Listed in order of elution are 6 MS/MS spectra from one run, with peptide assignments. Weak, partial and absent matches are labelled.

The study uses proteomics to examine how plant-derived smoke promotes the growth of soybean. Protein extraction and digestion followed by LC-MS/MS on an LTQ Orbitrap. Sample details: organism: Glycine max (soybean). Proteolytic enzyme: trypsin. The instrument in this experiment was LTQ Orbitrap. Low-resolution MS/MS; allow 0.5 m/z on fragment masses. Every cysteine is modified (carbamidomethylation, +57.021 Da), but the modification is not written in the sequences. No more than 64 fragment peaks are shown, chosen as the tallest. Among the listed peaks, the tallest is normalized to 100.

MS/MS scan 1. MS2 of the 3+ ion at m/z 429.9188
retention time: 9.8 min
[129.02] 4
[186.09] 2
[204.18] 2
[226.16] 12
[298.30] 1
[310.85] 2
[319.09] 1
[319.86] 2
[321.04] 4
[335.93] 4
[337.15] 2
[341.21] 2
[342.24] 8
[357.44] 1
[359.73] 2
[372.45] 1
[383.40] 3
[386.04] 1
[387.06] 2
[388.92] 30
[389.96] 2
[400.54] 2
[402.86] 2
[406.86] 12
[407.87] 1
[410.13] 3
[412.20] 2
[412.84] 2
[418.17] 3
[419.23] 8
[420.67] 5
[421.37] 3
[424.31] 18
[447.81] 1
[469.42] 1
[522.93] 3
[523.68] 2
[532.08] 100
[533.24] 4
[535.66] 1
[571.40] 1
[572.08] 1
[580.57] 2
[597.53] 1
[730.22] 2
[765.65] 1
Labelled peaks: y7++ 383.40; y8++ 419.23; y10++ 532.08; b2 226.16; y1-H2O 129.02
Proposed peptide: PKPEAPAQKPPK (prob. 0.99)
Chemical formula: C59H98N16O16

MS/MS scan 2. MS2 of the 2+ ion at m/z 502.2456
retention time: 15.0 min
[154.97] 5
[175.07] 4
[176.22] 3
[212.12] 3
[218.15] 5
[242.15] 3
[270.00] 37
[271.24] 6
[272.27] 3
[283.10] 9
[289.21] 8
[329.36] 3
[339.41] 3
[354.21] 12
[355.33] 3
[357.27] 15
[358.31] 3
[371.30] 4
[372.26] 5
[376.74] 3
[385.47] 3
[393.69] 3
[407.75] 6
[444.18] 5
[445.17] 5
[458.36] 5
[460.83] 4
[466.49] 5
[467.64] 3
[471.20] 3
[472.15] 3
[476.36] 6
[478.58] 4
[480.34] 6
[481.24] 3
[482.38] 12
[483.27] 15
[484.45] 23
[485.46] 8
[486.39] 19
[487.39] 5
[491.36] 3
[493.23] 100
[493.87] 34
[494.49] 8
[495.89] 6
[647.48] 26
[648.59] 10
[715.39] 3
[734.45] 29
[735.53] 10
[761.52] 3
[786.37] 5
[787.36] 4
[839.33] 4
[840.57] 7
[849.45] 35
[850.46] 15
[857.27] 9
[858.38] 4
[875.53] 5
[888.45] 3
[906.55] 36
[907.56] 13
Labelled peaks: y2 218.15; y3 289.21; y6 647.48; y7 734.45; y8 849.45; y9 906.55; b3 270.00; b4 357.27; b7 715.39; b8 786.37; b9 857.27; y5-NH3 483.27; y9-H2O 888.45; b5-H2O 486.39; b9-H2O 839.33; a3 242.15; precursor-H2O++ 493.23; b4 isotope 358.31; b5-H2O isotope 487.39; y6 isotope 648.59; y7 isotope 735.53; y8 isotope 850.46; b9 isotope 858.38; y9 isotope 907.56
Proposed peptide: PGDSFPNAAK (prob. 0.99)
Chemical formula: C44H66N12O15

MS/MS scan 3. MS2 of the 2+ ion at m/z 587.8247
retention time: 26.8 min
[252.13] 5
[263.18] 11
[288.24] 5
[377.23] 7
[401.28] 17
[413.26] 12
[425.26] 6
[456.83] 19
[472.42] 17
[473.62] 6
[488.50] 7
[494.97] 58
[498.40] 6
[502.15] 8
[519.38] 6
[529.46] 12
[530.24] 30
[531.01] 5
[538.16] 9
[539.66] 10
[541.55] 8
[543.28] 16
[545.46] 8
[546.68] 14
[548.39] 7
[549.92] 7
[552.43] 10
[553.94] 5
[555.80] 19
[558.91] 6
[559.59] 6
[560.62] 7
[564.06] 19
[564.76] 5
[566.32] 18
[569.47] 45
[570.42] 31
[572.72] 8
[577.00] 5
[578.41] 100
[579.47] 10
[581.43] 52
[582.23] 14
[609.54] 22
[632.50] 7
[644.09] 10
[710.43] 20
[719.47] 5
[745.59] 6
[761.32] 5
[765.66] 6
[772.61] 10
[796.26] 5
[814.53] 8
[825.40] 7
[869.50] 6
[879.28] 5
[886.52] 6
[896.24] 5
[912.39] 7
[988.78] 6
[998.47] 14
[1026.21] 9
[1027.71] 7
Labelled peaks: y2 288.24; y3 401.28; y4 472.42; y5 609.54; y6 710.43; y7 825.40; y7++ 413.26; y8++ 494.97; y9++ 530.24; b9 998.47; y4 isotope 473.62
Proposed peptide: LAYDTHAIIR selected as M+2 (prob. 0.90)
Chemical formula: C53H85N15O15

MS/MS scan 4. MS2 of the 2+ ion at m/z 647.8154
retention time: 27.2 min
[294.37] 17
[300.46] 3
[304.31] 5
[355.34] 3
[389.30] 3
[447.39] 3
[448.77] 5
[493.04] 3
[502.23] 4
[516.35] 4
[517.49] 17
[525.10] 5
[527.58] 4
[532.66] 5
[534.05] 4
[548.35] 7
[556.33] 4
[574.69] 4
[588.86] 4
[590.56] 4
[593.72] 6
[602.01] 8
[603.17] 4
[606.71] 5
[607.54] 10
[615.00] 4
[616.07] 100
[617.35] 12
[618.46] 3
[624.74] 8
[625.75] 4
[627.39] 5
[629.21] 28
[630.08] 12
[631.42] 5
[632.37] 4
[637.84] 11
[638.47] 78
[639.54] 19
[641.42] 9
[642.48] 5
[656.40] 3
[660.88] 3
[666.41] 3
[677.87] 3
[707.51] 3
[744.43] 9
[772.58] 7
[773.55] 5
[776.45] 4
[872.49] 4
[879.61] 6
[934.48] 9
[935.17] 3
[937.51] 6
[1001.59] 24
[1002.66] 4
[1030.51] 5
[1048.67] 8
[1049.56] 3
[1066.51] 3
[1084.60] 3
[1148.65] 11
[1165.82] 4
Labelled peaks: y2 304.31; y4 517.49; y5 616.07; y7 772.58; y9 1030.51; b7 776.45; b8-H2O 872.49; precursor-H2O++ 637.84
Proposed peptide: FDEEGVVNVER selected as M+2 (prob. 0.40)

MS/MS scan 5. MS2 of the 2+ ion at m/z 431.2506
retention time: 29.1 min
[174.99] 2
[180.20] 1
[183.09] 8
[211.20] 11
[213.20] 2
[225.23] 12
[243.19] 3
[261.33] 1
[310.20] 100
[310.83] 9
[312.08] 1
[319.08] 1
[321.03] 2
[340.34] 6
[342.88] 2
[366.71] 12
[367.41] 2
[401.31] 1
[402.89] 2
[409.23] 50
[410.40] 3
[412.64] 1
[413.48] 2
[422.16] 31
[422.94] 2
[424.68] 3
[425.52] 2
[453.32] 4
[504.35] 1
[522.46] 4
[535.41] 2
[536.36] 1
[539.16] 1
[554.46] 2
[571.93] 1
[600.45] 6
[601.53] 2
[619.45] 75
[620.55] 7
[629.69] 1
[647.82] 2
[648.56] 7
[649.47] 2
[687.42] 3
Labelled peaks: y3 409.23; y4 522.46; y5 619.45; y5++ 310.20; y6++ 367.41; b2 243.19; b3 340.34; b4 453.32; b6 687.42; b2-H2O 225.23; precursor-H2O++ 422.16; y3 isotope 410.40; y5 isotope 620.55
Proposed peptide: KNPLAYR (prob. 0.75) or GKGPLSFR (prob. 0.20)
Another sequence also explains some of the peaks.

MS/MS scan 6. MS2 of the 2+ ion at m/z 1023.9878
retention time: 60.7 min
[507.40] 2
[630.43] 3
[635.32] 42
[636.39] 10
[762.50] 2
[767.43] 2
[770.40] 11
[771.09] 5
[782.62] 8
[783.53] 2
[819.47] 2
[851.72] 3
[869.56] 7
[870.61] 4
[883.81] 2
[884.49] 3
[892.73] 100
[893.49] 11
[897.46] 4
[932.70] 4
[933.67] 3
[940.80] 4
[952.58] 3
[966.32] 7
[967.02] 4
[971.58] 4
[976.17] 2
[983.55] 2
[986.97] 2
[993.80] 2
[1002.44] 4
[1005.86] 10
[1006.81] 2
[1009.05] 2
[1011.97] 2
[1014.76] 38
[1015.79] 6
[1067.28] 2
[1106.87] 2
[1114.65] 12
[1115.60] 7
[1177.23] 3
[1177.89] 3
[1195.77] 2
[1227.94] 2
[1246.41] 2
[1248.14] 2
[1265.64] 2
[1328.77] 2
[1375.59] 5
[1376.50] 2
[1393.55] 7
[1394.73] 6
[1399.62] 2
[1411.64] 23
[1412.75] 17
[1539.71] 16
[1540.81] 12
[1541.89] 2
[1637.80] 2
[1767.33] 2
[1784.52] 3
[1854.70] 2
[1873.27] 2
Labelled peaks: y5 635.32; y6 782.62; y7 869.56; y8 940.80; y10 1114.65; y14 1539.71; y14++ 770.40; y16++ 892.73; y17++ 966.32; b4 507.40; b7 819.47; b8 932.70; b11 1177.89; b13 1411.64; b15 1637.80; b9-NH3 1002.44; precursor-H2O++ 1014.76; y5 isotope 636.39; y6 isotope 783.53; y7 isotope 870.61; b8 isotope 933.67; y10 isotope 1115.60; b13 isotope 1412.75; y14 isotope 1540.81
Proposed peptide: DFPFPNTLSSASFPEFSR selected as M+1 (prob. 0.99)
Chemical formula: C95H132N22O29